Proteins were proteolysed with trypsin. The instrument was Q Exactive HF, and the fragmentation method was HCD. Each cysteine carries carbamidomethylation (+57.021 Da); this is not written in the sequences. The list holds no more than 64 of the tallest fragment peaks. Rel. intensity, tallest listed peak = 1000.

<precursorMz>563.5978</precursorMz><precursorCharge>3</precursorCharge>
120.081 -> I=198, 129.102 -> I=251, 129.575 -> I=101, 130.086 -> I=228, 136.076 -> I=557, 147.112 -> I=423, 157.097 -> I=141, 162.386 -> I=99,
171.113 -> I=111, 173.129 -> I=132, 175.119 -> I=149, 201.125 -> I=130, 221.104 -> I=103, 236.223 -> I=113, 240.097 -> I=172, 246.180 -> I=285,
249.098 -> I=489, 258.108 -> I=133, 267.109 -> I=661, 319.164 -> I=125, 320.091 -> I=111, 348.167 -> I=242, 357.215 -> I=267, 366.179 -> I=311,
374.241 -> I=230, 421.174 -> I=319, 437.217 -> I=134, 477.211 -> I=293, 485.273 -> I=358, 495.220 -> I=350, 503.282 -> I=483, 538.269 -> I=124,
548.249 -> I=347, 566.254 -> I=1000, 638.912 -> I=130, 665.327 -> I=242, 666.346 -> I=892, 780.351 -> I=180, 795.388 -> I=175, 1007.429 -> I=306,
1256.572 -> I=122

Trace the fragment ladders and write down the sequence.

A precursor at m/z 563.5978 with charge 3+ means a neutral mass of 1687.772 Da.

y series, reading in from the C-terminus, initial value water plus a proton (19.018):
y1 147.112: +128.094 = K
y2 246.180: +99.068 = V
y3 374.241: +128.061 = Q
y4 503.282: +129.041 = E
y5 666.346: +163.064 = Y
y6 795.388: +129.042 = E
How far from the last y ion to MH+? 893.39 = an open gap

b ladder from the N-terminus, baseline proton = 1.007:
b2 267.109: +266.102 = a gap that may be E + H (this step gives no order)
b3 366.179: +99.070 = V
b4 495.220: +129.041 = E
b5 566.254: +71.034 = A
b6 665.327: +99.073 = V
b7 780.351: +115.024 = D

From b 780.351, y 795.388 and the neutral mass: 114.05 = N

That gives {266.102}VEAVDNEYEQVK; these steps do not settle the rest.

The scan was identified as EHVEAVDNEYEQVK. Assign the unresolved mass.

- EH: calculated 266.102, observed 266.102
The peptide's calculated mass is 1687.769 Da.

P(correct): 0.99
Ion assignments: y1 = 147.112 | y2 = 246.180 | y3 = 374.241 | y4 = 503.282 | y5 = 666.346 | y6 = 795.388 | b2 = 267.109 | b3 = 366.179 | b4 = 495.220 | b5 = 566.254 | b6 = 665.327 | b7 = 780.351 | y1-H2O = 129.102 | y1-NH3 = 130.086 | y3-NH3 = 357.215 | y4-H2O = 485.273 | y8-NH3 = 1007.429 | b2-H2O = 249.098 | b3-H2O = 348.167 | b4-H2O = 477.211 | b5-H2O = 548.249 | AV internal = 171.113 | EQ-H2O internal = 240.097 | EQ internal = 258.108 | YEQ internal = 421.174 | HVEA internal = 437.217 | Imm-Y = 136.076